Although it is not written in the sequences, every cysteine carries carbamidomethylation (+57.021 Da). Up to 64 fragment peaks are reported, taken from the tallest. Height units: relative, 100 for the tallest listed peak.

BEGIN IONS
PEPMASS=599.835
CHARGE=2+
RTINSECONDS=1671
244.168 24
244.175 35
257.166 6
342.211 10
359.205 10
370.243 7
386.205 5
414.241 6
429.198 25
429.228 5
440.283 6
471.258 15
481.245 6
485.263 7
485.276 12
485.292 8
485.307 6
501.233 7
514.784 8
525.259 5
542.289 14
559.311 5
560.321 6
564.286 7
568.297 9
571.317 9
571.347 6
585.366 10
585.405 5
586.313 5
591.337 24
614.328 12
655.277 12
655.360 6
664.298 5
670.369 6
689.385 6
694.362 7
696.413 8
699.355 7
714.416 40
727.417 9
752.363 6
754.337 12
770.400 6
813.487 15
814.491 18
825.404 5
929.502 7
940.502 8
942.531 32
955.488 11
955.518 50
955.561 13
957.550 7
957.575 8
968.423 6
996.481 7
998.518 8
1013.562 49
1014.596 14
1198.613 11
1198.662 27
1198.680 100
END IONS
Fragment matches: 244.168 -> y2 +PK, 585.366 -> y5 +LLD, 714.416 -> y6 +E, 813.487 -> y7 +V, 942.531 -> y8 +E, 1013.562 -> y9 +A, 571.317 -> y10(2+) +K, 257.166 -> b3 +GKA, 386.205 -> b4 +E, 485.276 -> b5 +V, 614.328 -> b6 +E, 727.417 -> b7 +L, 955.518 -> b9 +LD, 696.413 -> y6-18, 591.337 -> prec-17(2+), 1198.680 -> prec
Candidate: GKAEVELLDPK
How sure: 99%
Monoisotopic mass: 1197.6605 Da | Intensity explained: 47% | Cleavages seen: 8 of 10

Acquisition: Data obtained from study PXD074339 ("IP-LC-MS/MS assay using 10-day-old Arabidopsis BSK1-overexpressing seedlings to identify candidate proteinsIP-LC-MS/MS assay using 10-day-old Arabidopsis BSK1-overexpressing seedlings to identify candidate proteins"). In terms of species, the sample is from Arabidopsis thaliana. Sample details: material: seedlings; time: 10 days; extract: anti-GFP immunoprecipitation. Digestion: trypsin. Instrument = timsTOF Pro; fragmentation = CID.